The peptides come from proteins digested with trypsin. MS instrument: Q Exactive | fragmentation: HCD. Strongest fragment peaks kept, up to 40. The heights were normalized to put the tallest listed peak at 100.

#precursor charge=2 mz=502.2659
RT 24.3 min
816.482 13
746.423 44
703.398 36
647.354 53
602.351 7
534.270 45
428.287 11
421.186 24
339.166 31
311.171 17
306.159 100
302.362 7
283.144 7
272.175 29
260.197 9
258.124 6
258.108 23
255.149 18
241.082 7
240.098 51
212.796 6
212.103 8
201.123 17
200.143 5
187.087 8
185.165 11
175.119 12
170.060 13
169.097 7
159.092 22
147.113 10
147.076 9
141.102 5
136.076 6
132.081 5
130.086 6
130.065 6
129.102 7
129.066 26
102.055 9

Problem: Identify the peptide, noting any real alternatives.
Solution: EQVIIDMR 0.99

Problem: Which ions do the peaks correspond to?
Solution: 306.159 y2; 647.354 y5; 240.098 b2-H2O; 534.270 y4; 746.423 y6; 339.166 b3-H2O; 421.186 y3; 258.108 b2; 175.119 y1; 102.055 a1; 241.082 b2-NH3